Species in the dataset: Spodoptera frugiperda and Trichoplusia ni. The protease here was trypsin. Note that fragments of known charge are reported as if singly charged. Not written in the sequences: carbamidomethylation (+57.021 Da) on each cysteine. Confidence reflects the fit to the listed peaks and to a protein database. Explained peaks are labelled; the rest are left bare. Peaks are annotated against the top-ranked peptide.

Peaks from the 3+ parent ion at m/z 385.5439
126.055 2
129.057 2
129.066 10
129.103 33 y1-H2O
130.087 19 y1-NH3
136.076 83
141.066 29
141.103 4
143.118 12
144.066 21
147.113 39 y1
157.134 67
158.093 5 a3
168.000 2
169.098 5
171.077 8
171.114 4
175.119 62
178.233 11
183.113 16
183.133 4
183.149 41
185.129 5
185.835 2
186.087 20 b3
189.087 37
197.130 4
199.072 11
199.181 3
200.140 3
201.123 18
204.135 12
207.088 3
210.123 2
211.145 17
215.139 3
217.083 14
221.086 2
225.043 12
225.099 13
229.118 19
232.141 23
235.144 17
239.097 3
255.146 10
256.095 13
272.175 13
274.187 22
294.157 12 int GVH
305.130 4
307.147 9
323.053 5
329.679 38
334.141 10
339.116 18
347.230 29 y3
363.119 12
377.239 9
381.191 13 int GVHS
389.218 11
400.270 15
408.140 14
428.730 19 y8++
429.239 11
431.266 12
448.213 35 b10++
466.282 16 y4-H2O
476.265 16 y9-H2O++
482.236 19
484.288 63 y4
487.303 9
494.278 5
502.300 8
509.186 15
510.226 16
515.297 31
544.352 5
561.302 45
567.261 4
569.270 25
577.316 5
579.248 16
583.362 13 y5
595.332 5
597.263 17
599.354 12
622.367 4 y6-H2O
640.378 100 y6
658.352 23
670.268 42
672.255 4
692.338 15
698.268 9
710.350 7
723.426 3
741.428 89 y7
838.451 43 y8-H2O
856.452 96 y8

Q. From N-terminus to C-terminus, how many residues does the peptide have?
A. 12 residues.

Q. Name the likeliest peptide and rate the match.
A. GGAIDTGVHSIK
Estimated confidence: very high, 99%
Close rivals: -

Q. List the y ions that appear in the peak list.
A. y1, y3, y4, y5, y6, y7 and y8.

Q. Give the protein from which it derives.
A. Nucleolar protein dao-5 isoform X2 (LOC118281650, A0A9R0DK77, Spodoptera frugiperda), residues 684 to 695 (shared; other genes: 1).